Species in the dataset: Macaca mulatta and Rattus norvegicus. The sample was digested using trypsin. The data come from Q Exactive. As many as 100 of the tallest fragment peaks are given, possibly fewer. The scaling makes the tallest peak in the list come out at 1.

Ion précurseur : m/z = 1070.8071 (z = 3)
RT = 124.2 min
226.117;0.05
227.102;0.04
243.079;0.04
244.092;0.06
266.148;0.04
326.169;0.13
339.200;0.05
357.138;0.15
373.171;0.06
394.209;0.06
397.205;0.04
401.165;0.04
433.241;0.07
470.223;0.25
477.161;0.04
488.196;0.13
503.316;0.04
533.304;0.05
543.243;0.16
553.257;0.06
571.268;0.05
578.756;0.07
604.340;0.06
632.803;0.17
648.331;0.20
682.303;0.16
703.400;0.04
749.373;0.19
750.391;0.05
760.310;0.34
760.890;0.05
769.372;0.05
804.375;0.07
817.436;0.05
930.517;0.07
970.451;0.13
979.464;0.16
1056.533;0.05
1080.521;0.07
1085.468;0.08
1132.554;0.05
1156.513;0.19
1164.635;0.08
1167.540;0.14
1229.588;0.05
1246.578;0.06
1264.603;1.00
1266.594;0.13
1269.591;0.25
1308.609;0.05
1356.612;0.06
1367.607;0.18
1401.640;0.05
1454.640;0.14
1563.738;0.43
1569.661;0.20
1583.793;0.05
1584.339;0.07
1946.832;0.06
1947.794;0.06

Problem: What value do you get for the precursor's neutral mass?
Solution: 3209.399 Da, obtained as 3 × (m/z − 1.00728).

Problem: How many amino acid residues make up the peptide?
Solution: Residue count: 31.

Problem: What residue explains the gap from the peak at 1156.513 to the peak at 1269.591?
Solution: For a gap of 113.078, the match is leucine or isoleucine (L/I), with residue mass 113.084.

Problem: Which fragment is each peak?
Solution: 433.241 y4; 648.331 y6; 749.373 y7; 979.464 y9; 1080.521 y10; 1167.540 y11; 1264.603 y12; 632.803 y12(2+); 1367.607 y13; 1454.640 y14; 1569.661 y15; 760.310 b7; 970.451 b9; 1085.468 b10; 543.243 b10(2+); 1156.513 b11; 578.756 b11(2+); 1269.591 b12; 1356.612 b13; 1946.832 b19; 1246.578 y12-H2O; 244.092 int. DQ; 326.169 int. DPI; 373.171 int. LSGD; 397.205 int. PIDA; 401.165 int. GDLD

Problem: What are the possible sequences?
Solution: KSADDQDPIDALSGDLDSCPSTTETSQNTAK - confident

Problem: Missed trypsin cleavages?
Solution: The number of missed sites is 1: after K1.

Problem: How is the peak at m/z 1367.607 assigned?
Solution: What appears at m/z 1367.607 is y13, namely the last 13 residues (CPSTTETSQNTAK), charge 1+.

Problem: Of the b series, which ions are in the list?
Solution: b7, b9, b10, b11, b12, b13 and b19.

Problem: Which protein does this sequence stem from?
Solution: Calpastatin (CAST, F6WXA7, Macaca mulatta), residues 719 to 749 (other genes whose proteins hold it: 1).